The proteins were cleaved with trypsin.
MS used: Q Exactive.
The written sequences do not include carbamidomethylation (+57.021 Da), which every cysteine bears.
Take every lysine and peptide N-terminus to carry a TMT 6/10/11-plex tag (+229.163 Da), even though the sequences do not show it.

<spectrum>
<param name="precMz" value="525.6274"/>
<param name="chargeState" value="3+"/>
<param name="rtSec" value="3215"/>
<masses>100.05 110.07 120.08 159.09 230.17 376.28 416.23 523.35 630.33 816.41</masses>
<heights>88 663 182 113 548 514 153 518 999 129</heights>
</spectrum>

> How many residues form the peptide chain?
Residue count: 9.

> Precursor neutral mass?
First m/z − 1.00728, then × 3: 1573.860 Da.

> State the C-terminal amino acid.
It is lysine (K).

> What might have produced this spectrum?
DAVDWVHFK
Estimated confidence: confident, 99%

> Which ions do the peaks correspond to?
110.07: imm(H)
120.08: imm(F)
159.09: imm(W)
230.17: intact tag
376.28: y_1
416.23: b_2
523.35: y_2
630.33: b_4
816.41: b_5

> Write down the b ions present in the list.
b2, b4 and b5.

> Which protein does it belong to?
Cytosolic purine 5'-nucleotidase (nt5c2a, A0A8M2B3I7), residues 216 to 224 (not unique: other genes encoding it, 1).